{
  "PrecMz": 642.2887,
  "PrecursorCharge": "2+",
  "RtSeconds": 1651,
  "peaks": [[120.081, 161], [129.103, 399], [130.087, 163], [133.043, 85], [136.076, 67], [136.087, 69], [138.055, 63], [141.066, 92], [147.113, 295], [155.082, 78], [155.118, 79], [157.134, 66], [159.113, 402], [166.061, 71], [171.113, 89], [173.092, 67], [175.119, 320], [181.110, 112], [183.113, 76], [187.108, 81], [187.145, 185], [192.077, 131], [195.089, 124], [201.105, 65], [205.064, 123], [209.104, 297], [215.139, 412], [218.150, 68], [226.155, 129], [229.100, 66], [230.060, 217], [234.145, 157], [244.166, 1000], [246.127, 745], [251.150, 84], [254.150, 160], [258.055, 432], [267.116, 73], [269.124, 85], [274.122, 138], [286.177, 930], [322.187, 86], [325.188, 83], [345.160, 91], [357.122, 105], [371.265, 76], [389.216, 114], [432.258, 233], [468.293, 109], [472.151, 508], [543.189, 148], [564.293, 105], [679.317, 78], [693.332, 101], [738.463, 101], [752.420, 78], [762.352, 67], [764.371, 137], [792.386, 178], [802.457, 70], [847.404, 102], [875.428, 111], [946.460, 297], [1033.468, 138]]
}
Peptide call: C(cam)IAM(ox)GTSDGLSR
Confidence: moderate, 80%
Also possible: SVGEM(ox)AENQFR, very weak, 5%; something unlisted, very weak, 15%
Different peptides fit this precursor.
Annotation (top candidate): 246.127: a2+, 175.119: y1+, 946.460: y10-CH4SO+, 432.258: y4+, 792.386: y8+, 274.122: b2+, 875.428: y9-CH4SO+, 345.160: b3+, 133.043: a1+

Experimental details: The study's record names Candida albicans and Proteus mirabilis HI4320. Sample conditions: strain: HI4320; medium: KBM cell culture medium; treatment: none (unconditioned medium); time: 5 h. Proteolytic enzyme: trypsin. MS/MS acquired on Q Exactive HF.